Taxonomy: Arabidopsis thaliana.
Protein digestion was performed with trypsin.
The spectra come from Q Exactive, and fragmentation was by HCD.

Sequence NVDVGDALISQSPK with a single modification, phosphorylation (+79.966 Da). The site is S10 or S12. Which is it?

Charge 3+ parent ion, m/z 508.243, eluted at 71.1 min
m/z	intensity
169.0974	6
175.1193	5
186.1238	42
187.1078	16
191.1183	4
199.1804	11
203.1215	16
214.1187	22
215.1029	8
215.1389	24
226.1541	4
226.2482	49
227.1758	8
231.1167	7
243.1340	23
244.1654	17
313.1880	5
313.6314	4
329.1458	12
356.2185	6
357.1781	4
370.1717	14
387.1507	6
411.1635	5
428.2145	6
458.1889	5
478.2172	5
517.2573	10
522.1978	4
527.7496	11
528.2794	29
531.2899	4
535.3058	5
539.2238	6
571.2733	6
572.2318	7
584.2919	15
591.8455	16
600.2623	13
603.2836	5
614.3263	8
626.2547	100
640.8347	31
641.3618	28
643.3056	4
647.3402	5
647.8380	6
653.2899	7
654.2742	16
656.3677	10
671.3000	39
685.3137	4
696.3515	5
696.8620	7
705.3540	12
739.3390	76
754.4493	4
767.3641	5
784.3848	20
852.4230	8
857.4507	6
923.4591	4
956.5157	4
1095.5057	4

The answer is S12, corresponding to NVDVGDALISQS[+79.9663]PK. Placement on S12 fits y3 at 411.1635 and y4 at 539.2238; placement on S10 does not.

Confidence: confident
Peak labels:
186.12 → a2
187.11 → internal VD-CO
199.18 → internal LI-CO
214.12 → b2
215.10 → internal VD
226.15 → y2-H2O
227.18 → internal LI
244.17 → y2
313.19 → y3-H3PO4
313.63 → y5++
329.15 → b3
357.18 → internal GDAL
370.17 → y6++
387.15 → internal DVGD
411.16 → y3
428.21 → b4
522.20 → y4-NH3
528.28 → y5-H3PO4
539.22 → y4
600.26 → b6
626.25 → y5
641.36 → y6-H3PO4
643.31 → a7
653.29 → b7-H2O
654.27 → b7-NH3
671.30 → b7
739.34 → y6
754.45 → y7-H3PO4
767.36 → b8-NH3
784.38 → b8
852.42 → y7
923.46 → y8
1095.51 → y10